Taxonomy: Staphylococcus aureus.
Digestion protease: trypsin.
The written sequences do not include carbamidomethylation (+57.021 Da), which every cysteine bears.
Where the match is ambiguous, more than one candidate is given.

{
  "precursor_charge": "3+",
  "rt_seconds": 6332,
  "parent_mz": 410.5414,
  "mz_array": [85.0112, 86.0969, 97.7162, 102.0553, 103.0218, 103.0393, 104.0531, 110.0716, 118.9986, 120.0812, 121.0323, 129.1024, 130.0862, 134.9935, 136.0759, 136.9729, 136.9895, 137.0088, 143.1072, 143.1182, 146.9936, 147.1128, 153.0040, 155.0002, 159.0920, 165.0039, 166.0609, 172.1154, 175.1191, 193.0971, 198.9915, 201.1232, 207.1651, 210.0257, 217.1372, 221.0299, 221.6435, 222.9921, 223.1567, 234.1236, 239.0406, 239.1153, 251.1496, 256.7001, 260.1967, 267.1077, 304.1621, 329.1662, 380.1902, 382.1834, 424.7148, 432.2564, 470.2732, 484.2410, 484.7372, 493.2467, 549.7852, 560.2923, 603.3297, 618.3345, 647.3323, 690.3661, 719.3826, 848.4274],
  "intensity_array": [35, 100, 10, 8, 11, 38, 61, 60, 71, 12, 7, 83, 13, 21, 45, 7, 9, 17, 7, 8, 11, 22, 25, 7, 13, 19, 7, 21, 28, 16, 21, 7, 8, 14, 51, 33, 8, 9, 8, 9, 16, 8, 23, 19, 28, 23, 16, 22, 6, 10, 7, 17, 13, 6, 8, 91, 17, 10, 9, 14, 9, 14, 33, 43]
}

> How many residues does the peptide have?
Residues: 9.

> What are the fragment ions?
y1 +R at 175.1191; y2 +E at 304.1621; y3 +K at 432.2564; y4 +W at 618.3345; y5 +T at 719.3826; y6 +E at 848.4274; y6++ at 424.7148; y7++ +H at 493.2467; y7+++ at 329.1662; y8++ +L at 549.7852; y7-H2O++ at 484.2410; y7-NH3++ at 484.7372; a2 at 217.1372; internal-LH-CO at 223.1567; internal-HE-CO at 239.1153; internal-LH at 251.1496; internal-HE at 267.1077; internal-LHE at 380.1902; immonium L/I at 86.0969; immonium E at 102.0553; immonium M at 104.0531; immonium H at 110.0716; immonium W at 159.0920

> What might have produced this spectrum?
MLHETWKER
Assignment confidence: almost certain